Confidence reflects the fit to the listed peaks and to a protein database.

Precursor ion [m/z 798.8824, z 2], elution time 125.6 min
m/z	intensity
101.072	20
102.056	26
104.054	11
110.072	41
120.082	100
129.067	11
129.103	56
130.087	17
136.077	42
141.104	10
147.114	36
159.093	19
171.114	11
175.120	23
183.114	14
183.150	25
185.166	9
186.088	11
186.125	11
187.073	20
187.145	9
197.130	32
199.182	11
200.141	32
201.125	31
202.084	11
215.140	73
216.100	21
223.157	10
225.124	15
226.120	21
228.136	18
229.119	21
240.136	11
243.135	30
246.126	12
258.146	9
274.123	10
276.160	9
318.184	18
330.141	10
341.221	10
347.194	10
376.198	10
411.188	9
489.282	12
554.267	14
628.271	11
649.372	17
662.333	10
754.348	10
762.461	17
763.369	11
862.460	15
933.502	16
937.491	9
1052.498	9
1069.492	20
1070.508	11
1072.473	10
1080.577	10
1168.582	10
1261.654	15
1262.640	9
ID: ELEGVESVAEFMEK (probable, 90%)
Calculated monoisotopic mass: 1595.7389 Da | Precursor error: +7.1 ppm | Share of listed intensity explained: 36% | Backbone bonds with an ion: 6 of 13 | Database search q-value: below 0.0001 | Source protein: Homoserine dehydrogenase (FOB64_002452, A0A8H6F4L3) | Position in protein: 219-232 | Protein's organism: Candida albicans | Neutral mass: 1595.750 Da | Stretches of unproven order: E1-L2, E3-V5, E6-V8, A9-E10, F11-M12
Fragment matches:
* 147.114 = y1
* 276.160 = y2
* 554.267 = y4
* 754.348 = y6
* 1069.492 = y9
* 243.135 = b2
* 129.103 = y1-H2O
* 130.087 = y1-NH3
* 258.146 = y2-H2O
* 225.124 = b2-H2O
* 411.188 = b4-H2O
* 102.056 = a1
* 215.140 = a2
* 104.054 = M immonium
* 120.082 = F immonium

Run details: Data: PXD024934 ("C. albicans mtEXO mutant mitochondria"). The sample derives from Candida albicans. Experimental condition: material: isolated mitochondria; extract: FASP trypsin digest. The proteins were cleaved with trypsin. Acquired on LTQ Orbitrap Elite with HCD.